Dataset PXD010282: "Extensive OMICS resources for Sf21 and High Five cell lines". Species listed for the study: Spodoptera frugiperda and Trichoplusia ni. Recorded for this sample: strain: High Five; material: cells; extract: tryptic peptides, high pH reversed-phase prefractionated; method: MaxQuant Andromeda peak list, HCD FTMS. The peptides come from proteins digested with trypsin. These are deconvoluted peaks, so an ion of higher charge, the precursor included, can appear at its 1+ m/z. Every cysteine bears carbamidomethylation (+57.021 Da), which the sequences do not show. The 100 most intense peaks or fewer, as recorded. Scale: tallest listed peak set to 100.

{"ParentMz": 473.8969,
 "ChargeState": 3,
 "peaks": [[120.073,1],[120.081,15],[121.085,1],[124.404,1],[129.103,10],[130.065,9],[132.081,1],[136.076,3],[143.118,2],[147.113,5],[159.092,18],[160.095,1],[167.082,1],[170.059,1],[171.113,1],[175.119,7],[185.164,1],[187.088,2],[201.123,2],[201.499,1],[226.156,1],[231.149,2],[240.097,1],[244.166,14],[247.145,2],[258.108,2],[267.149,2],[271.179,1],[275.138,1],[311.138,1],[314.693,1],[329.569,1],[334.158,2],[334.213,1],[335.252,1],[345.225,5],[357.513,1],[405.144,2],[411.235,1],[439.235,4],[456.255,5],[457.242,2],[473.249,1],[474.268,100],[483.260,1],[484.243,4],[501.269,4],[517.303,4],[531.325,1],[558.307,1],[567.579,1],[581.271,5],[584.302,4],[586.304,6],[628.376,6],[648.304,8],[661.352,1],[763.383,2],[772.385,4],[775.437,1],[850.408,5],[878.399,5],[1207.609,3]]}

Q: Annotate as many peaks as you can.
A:
| m/z | ion |
|---|---|
| 147.113 | y1 +K |
| 244.166 | y2 +P |
| 501.269 | y4 +QE |
| 648.304 | y5 +M[Oxidation] |
| 439.235 | b3 +KYF |
| 586.304 | b4 +F |
| 772.385 | b5 +W |
| 129.103 | y1-H2O |
| 226.156 | y2-H2O |
| 483.260 | y4-H2O |
| 484.243 | y4-NH3 |
| 584.302 | y5-CH4SO |
| 275.138 | b2-NH3 |
| 558.307 | a4 |
| 240.097 | int(QE-H2O) |
| 258.108 | int(QE) |
| 311.138 | int(YF) |
| 334.158 | int(FW) |
| 405.144 | int(M[Oxidation]QE) |
| 120.081 | F immonium |
| 136.076 | Y immonium |
| 159.092 | W immonium |
| 121.085 | F immonium M+1 |
| 160.095 | W immonium M+1 |

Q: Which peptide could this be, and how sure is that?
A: KYFFWM[Oxidation]QEPK (very high, 99%)